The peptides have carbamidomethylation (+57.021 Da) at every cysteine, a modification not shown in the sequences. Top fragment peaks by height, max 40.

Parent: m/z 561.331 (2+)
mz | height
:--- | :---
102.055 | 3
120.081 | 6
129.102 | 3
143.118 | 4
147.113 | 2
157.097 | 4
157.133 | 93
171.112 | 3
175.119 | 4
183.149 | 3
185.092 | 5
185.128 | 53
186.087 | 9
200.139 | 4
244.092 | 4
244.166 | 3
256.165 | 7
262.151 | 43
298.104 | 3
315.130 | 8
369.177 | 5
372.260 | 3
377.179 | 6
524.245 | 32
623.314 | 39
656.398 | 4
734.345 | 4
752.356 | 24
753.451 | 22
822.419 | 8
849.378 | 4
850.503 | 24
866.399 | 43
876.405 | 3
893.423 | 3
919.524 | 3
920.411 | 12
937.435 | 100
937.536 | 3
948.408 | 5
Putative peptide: IASPPPIIEGK [0.99]
Mods: none
Theoretical neutral mass: 1120.6492 Da
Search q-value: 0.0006
Observed mass: 1120.647 Da
Peak annotations: 102.055 Imm-E, 129.102 y1-H2O, 147.113 y1, 157.133 a2, 185.128 b2, 244.166 a3, 656.398 y6, 753.451 y7, 850.503 y8, 919.524 y9-H2O, 937.536 y9

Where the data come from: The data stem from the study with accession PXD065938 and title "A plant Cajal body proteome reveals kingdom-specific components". Source species: Nicotiana benthamiana. Experimental condition: material: leaf nuclear fractions and isolated Cajal bodies; extract: fluorescence-activated sorted nuclei and particles, crosslink reversed; method: label-free, Orbitrap Exploris 480, top20 HCD; pooled peak list. The proteins were cleaved with trypsin. Charge deconvolution was applied to those fragments whose charge was readable.